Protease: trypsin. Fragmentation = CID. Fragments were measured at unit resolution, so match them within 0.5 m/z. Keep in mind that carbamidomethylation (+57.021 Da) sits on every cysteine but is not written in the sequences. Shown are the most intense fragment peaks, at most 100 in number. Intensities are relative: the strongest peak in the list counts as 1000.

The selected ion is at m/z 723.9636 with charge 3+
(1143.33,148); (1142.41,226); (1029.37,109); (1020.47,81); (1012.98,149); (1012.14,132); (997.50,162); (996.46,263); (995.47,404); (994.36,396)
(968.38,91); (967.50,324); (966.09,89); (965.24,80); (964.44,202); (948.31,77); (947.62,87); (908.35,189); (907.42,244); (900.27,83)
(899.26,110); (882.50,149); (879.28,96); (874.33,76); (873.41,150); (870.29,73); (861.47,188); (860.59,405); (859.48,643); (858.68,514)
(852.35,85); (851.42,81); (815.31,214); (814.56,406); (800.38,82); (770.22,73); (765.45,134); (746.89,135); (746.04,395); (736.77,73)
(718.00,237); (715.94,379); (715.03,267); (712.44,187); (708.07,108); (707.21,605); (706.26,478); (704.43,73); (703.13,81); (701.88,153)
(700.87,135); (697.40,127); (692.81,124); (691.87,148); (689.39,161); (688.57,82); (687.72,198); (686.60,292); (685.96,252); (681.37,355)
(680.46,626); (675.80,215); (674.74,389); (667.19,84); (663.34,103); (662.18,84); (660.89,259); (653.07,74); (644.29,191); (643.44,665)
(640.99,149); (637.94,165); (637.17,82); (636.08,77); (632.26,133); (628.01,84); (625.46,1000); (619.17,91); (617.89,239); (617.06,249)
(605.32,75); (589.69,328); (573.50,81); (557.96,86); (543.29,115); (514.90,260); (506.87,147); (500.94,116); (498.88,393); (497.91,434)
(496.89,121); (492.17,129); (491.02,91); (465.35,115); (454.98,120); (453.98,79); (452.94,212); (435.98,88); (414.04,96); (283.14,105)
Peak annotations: y(6) 770.22, y(7) 899.26, y(14)++ 746.04, y(14)+++ 497.91, y(15)++ 814.56, y(17)++ 907.42, y(17)+++ 605.32, y(18)++ 964.44, y(18)+++ 643.44, b(4) 414.04, b(13)++ 636.08, b(14)++ 700.87, b(15)++ 765.45, b(18)++ 948.31, y(14)-H2O++ 736.77, b(10)++ or y(8)++ 514.90, b(9)-H2O or b(17)-H2O++ 873.41, y(10) or b(12) 1142.41
ID: (+42.01)-AENGEHGGPHGGEEESFMEK (confidence 99%)
Calculated monoisotopic mass: 2168.8705 Da
Bonds covered: 9 of 19
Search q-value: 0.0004
Observed mass: 2168.869 Da
Residues the ladder does not order: A1-E2, G7-E13, S16-M18, E19-K20